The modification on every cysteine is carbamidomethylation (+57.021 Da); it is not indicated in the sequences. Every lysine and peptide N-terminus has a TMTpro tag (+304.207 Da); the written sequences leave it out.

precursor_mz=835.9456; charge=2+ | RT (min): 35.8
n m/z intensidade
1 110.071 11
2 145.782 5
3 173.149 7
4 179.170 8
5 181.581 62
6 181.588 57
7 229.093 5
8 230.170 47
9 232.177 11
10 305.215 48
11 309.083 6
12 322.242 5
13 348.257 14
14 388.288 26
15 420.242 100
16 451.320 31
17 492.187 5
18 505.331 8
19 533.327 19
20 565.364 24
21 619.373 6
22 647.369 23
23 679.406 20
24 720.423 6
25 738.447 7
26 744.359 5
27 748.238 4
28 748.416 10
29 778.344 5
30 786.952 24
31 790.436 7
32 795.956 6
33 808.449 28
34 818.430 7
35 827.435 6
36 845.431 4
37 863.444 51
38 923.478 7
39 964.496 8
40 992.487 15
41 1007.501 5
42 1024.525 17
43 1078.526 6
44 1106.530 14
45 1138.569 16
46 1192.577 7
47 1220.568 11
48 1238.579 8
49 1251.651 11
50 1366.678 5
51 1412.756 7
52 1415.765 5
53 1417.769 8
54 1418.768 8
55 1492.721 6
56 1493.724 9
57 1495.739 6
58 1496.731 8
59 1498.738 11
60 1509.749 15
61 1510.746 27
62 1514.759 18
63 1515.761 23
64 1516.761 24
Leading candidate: DINTDENNK
Estimated confidence: confident
Runners-up: none
Precursor error: -0.1 ppm
Intensity explained: 50%
Backbone bonds with an ion: 8 of 8
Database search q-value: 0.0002
Protein match: Pre-mRNA-splicing factor CWC2, putative (PF3D7_0515000, Q8I3V8)
Annotated peaks: b1 = 420.242 | b5 = 863.444 | tag ion = 305.215 | y1 = 451.320 | y4 = 808.449 | y2 = 565.364 | b3 = 647.369 | y3 = 679.406 | b2 = 533.327 | y6 = 1024.525 | y7 = 1138.569 | b6 = 992.487 | b7 = 1106.530 | y8 = 1251.651 | b8 = 1220.568 | b4 = 748.416 | a2 = 505.331 | a6 = 964.496 | a8 = 1192.577 | y4-H2O = 790.436 | y5 = 923.478 | parent-NH3++ = 827.435 | a3 = 619.373 | a4 = 720.423 | internal-NN = 229.093 | y6-NH3 = 1007.501 | b5-H2O = 845.431

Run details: Sample source (organism): Plasmodium falciparum 3D7. The sample: strain: 3D7; material: schizonts; treatment: compound 2 for 2 h then washout for 15 min; extract: phosphopeptides (SMOAC TiO2 and Fe-NTA), high pH reversed-phase fraction; tmt mix: PKG-GFP control, pkg T695A and pkg T695E lines (rapamycin treated), 3 biological x 2 technical replicates; fraction: 4. The proteins had been digested by trypsin. Peptides were fragmented with HCD and the spectra were recorded on Orbitrap Eclipse.